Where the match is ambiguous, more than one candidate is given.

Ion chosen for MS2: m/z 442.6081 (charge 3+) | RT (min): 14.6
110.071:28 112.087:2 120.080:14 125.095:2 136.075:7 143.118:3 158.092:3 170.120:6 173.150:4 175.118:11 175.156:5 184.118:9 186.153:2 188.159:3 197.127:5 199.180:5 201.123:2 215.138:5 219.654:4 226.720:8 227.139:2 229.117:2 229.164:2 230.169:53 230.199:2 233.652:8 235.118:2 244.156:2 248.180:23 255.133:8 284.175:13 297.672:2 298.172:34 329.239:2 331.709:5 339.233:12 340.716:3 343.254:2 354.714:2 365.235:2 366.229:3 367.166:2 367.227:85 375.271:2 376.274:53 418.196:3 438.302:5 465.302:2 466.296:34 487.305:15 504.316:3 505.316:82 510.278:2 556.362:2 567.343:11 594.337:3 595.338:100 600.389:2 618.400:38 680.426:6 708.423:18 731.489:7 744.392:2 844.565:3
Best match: [+229.1629]-HVEIIEK[+229.1629]
How sure: confident
Also possible: none
PTMs: a TMT 6/10/11-plex tag on the N-terminus and a TMT 6/10/11-plex tag on K7 | Monoisotopic mass: 1324.8120 Da | Intensity explained: 77% | Bonds covered: 6 of 6 | Residues the ladder does not order: none
Matched peaks:
110.071: immonium H
184.118: b1++
201.123: int VE-CO
229.117: int VE
230.169: cleaved tag
233.652: b2++
244.156: y2-H2O++
298.172: b3++
339.233: a1+
354.714: b4++
367.227: b1+
376.274: y1+
438.302: a2+
466.296: b2+
487.305: y2-H2O+
505.316: y2+
567.343: a3+
595.338: b3+
600.389: y3-H2O+
618.400: y3+
680.426: a4+
708.423: b4+
731.489: y4+

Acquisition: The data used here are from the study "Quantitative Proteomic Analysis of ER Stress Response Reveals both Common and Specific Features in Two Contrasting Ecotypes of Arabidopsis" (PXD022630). Sample organism: Arabidopsis thaliana. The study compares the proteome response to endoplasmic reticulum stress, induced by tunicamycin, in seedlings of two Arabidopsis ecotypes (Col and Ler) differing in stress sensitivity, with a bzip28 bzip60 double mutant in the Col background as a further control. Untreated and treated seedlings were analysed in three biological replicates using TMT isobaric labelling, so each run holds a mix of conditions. Conditions of this sample: material: whole seedlings. Protease used: trypsin. Setup: Q Exactive, HCD.